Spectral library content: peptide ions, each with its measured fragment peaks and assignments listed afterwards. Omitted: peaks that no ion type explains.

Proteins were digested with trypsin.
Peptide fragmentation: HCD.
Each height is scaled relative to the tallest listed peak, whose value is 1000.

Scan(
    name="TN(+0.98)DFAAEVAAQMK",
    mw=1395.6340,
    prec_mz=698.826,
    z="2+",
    peak_list=[(147.112, 278, "y_1"), (171.112, 68, "VA internal"), (191.118, 85, "FA-CO internal"), (199.071, 114, "b_2-H2O"), (200.102, 94, "AQ internal"), (201.088, 78, "AE internal"), (201.122, 101, "EV-CO internal"), (217.081, 265, "b_2"), (219.113, 87, "FA internal"), (229.119, 57, "EV internal"), (231.061, 288, "N(+0.98)D internal"), (242.150, 132, "VAA internal"), (278.152, 148, "y_2"), (300.155, 91, "AEV internal"), (314.098, 304, "b_3-H2O"), (332.107, 914, "b_3"), (371.192, 238, "AAEV internal"), (378.132, 92, "N(+0.98)DF internal"), (388.202, 112, "y_3-H2O"), (389.187, 136, "y_3-NH3"), (406.212, 308, "y_3"), (451.182, 262, "a_4"), (461.166, 77, "b_4-H2O"), (477.248, 559, "y_4"), (479.181, 93, "b_4"), (532.205, 302, "b_5-H2O"), (548.286, 510, "y_5"), (603.251, 103, "b_6-H2O"), (647.355, 570, "y_6"), (776.393, 482, "y_7"), (847.434, 1000, "y_8"), (918.470, 848, "y_9"), (1065.543, 442, "y_10")]
)
How sure: 0.98

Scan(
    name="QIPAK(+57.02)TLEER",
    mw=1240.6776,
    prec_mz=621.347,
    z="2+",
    peak_list=[(141.101, 30, "PA-CO internal"), (169.096, 65, "PA internal"), (175.119, 118, "y_1"), (214.155, 471, "a_2"), (224.137, 76, "b_2-H2O"), (242.148, 88, "b_2"), (304.160, 126, "y_2"), (354.213, 36, "PAK(+57.02) internal"), (416.728, 72, "y_6 2+"), (491.767, 30, "y_8-H2O 2+"), (500.773, 582, "y_8 2+"), (546.288, 67, "y_4"), (612.834, 133, "precursor-NH3 2+"), (647.339, 151, "y_5"), (832.448, 70, "y_6"), (833.453, 70, "y_6 iso1"), (903.492, 117, "y_7"), (1000.540, 1000, "y_8")]
)
How sure: 0.90

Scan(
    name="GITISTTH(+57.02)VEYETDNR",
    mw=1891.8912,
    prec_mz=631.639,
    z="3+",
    peak_list=[(143.118, 597, "a_2"), (171.112, 226, "b_2"), (175.118, 99, "y_1"), (187.144, 481, "IT-CO internal"), (197.128, 68, "IT-H2O internal"), (215.138, 133, "IT internal"), (254.149, 337, "b_3-H2O"), (272.134, 97, "y_2-NH3"), (272.160, 229, "b_3"), (289.161, 664, "y_2"), (484.214, 71, "STTH(+57.02) internal"), (505.236, 97, "y_4"), (610.269, 112, "y_9 2+"), (660.796, 96, "y_10 2+"), (711.318, 195, "y_11 2+"), (745.828, 91, "y_12-H2O 2+"), (754.832, 1000, "y_12 2+"), (797.344, 100, "y_6"), (802.370, 74, "y_13-H2O 2+"), (811.375, 250, "y_13 2+"), (852.899, 56, "y_14-H2O 2+"), (861.900, 439, "y_14 2+"), (926.379, 107, "y_7"), (1025.457, 102, "y_8"), (1219.528, 71, "y_9")]
)
How sure: 0.90

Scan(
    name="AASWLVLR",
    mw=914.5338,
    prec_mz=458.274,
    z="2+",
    peak_list=[(143.081, 212, "b_2"), (159.092, 251, "imm W"), (175.119, 277, "y_1"), (185.165, 33, "LV-CO internal"), (213.160, 29, "LV internal"), (230.114, 43, "b_3"), (246.123, 256, "SW-CO internal"), (256.108, 70, "SW-H2O internal"), (271.177, 92, "y_2-NH3"), (272.176, 30, "WL-CO internal"), (274.118, 252, "SW internal"), (288.202, 136, "y_2"), (300.170, 22, "WL internal"), (335.208, 22, "y_5-NH3 2+"), (370.243, 23, "y_3-NH3"), (387.205, 77, "SWL internal"), (387.272, 453, "y_3"), (500.355, 1000, "y_4"), (686.435, 368, "y_5"), (773.466, 646, "y_6"), (844.504, 27, "y_7"), (845.501, 28, "y_7 iso1")]
)
How sure: 0.99

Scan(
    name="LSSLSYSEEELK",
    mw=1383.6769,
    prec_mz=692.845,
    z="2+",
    peak_list=[(147.112, 226, "y_1"), (173.128, 565, "a_2"), (175.072, 38, "SS internal"), (183.112, 163, "b_2-H2O"), (201.123, 395, "b_2"), (260.195, 123, "y_2"), (270.145, 623, "b_3-H2O"), (288.157, 259, "b_3"), (346.124, 65, "SEE internal"), (371.228, 65, "y_3-H2O"), (389.240, 70, "y_3"), (451.219, 51, "SLSY internal"), (518.282, 57, "y_4"), (583.782, 163, "y_10-H2O 2+"), (647.326, 75, "y_5"), (734.355, 492, "y_6"), (897.417, 510, "y_7"), (984.449, 1000, "y_8"), (1097.520, 147, "y_9"), (1184.570, 325, "y_10"), (1271.593, 193, "y_11"), (1272.605, 257, "y_11 iso1")]
)
How sure: 0.99